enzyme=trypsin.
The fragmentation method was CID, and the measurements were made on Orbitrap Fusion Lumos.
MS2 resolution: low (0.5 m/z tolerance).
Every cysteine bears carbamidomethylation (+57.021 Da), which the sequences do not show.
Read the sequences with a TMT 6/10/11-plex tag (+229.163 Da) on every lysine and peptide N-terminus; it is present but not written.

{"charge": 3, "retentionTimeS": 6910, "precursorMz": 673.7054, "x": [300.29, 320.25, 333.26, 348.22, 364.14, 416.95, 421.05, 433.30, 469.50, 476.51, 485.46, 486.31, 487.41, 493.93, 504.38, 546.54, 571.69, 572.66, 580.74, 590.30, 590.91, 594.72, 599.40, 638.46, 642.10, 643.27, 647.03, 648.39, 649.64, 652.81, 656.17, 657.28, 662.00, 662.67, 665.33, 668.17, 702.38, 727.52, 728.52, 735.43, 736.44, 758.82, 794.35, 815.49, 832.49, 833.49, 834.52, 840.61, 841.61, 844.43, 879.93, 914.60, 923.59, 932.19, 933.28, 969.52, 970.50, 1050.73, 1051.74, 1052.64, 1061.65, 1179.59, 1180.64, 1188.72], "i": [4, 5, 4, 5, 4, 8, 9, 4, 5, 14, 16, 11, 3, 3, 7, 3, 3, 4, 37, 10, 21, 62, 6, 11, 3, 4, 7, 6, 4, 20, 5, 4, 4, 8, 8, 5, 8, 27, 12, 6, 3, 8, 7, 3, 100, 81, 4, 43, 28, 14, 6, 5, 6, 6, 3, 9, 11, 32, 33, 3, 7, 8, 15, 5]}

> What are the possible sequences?
  QQLQLPLHPSWEASR - 99%

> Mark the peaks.
832.49 = y7, 594.72 = b8++, 840.61 = b5, 1050.73 = b7, 841.61 = b5 isotope, 727.52 = b4, 485.46 = y8++, 476.51 = y8-H2O++, 844.43 = b12++, 728.52 = b4 isotope, 590.30 = y10++, 421.05 = b5++, 969.52 = y8, 416.95 = y7++, 1179.59 = y10, 647.03 = y11++, 735.43 = y6, 599.40 = b3, 648.39 = y5, 333.26 = y3, 736.44 = y6 isotope, 815.49 = y7-NH3